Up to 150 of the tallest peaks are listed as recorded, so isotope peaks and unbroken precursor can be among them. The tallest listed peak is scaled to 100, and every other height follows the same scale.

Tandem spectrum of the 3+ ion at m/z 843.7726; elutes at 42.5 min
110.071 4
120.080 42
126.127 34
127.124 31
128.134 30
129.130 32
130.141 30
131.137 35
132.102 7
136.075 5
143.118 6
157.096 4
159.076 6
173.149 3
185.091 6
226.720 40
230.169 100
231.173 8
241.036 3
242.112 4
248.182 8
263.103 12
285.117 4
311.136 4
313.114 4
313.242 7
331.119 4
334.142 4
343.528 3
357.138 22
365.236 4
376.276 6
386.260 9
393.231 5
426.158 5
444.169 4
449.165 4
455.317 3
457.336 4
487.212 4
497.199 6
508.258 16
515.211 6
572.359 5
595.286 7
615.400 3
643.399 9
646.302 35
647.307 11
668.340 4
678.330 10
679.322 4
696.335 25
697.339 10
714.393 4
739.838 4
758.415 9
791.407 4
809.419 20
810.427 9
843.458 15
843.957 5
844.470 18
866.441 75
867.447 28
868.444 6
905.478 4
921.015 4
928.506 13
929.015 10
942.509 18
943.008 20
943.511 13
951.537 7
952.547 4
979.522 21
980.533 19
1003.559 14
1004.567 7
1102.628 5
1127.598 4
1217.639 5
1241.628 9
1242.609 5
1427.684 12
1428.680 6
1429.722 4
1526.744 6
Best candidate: [TMT6plex]-YDSTLGIFDADVK[TMT6plex]PSGDSAL 0.99
Mods: a TMT 6/10/11-plex tag on the N-terminus and a TMT 6/10/11-plex tag on K13 | Chemical formula: C107[13C]8H179N23[15N]2O38 | Calculated monoisotopic mass: 2528.3052 Da | Error: -3.6 ppm | Cleavages seen: 13 of 19 | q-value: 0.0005 | Observed mass: 2528.296 Da | Peptide ends: one end was not made by the enzyme | Order not fixed by the main ion series: F8-D9, P14-A19
Peak identities: 120.080 is imm F, 126.127 is tag reporter, 127.124 is tag reporter, 128.134 is tag reporter, 129.130 is tag reporter, 130.141 is tag reporter, 131.137 is tag reporter, 132.102 is y1+, 136.075 is imm Y, 157.096 is internal PS-CO, 159.076 is internal SA, 185.091 is internal PS, 230.169 is tag ion, 231.173 is tag ion isotope, 242.112 is internal PSG, 263.103 is internal FD, 331.119 is internal GDSA, 334.142 is internal FDA, 357.138 is internal PSGD, 365.236 is a1+, 393.231 is b1+, 444.169 is internal PSGDS, 449.165 is internal FDAD, 455.317 is internal K[TMT6plex]P, 457.336 is internal VK[TMT6plex], 508.258 is b2+, 515.211 is internal PSGDSA, 572.359 is internal DVK[TMT6plex], 595.286 is b3+, 643.399 is internal ADVK[TMT6plex], 646.302 is y7+, 647.307 is y7+ isotope, 668.340 is a4+, 678.330 is b4-H2O+, 679.322 is b4-H2O+ isotope, 696.335 is b4+, 697.339 is b4+ isotope, 791.407 is b5-H2O+, 809.419 is b5+, 810.427 is b5+ isotope, 866.441 is b6+, 867.447 is b6+ isotope, 868.444 is b6+ 2nd isotope, 942.509 is b13++, 943.008 is b13++ isotope, 943.511 is b13++ 2nd isotope, 951.537 is a7+, 952.547 is a7+ isotope, 979.522 is b7+, 980.533 is b7+ isotope, 1003.559 is y8+, 1004.567 is y8+ isotope, 1102.628 is y9+, 1217.639 is y10+, 1241.628 is b9+, 1427.684 is b11+, 1428.680 is b11+ isotope, 1526.744 is b12+

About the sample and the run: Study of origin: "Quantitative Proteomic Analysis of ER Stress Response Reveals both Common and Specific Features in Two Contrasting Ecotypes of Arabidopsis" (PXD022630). The sample was taken from Arabidopsis thaliana. Recorded for this sample: material: whole seedlings. Protease: trypsin. These are HCD spectra acquired on Q Exactive.